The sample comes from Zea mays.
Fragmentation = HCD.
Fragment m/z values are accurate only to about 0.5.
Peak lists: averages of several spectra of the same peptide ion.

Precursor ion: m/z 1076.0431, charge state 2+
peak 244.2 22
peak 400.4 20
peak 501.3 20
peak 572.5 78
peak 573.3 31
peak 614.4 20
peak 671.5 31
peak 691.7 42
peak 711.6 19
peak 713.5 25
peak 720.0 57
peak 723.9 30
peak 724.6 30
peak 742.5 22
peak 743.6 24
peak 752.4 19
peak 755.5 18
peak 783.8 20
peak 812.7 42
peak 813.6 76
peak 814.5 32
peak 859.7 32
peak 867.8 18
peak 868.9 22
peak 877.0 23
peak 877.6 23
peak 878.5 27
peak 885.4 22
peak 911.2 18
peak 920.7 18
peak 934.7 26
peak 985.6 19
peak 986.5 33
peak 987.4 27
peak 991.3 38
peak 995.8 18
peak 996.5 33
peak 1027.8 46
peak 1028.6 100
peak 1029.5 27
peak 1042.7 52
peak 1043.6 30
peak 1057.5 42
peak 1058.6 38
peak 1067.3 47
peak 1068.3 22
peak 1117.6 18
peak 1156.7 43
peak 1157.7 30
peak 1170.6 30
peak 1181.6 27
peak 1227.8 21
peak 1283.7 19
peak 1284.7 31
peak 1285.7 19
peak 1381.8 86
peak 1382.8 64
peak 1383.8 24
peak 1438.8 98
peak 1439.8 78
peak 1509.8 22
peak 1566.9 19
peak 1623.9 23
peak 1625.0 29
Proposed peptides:
#1 AVLDEGGAGPGANGGDAAVATRPK - 99%
Formula: C89H147N29O33
Calculated mass: 2150.0716 Da
Marked peaks: y2 at 244.2; y3 at 400.4; y4 at 501.3; y5 at 572.5; y5 M+1 at 573.3; a7 or y13++ at 614.4; y6 at 671.5; y15++ at 691.7; b8 at 713.5; y16++ at 720.0; y7 or a9 at 742.5; b9-H2O at 752.4; y17++ at 755.5; y19++ at 812.7; y8 at 813.6; y8 M+1 at 814.5; y20++ at 877.0; y21++ at 934.7; y10 at 985.6; y22++ at 991.3; y11 at 1042.7; y11 M+1 at 1043.6; precursor-H2O++ at 1067.3; y12 at 1156.7; y12 M+1 at 1157.7; y13 at 1227.8; y14 at 1284.7; y14 M+1 at 1285.7; y15 at 1381.8; y15 M+1 at 1382.8; y16 at 1438.8; y16 M+1 at 1439.8; y17 at 1509.8; y18 at 1566.9; y19 at 1623.9; y19 M+1 at 1625.0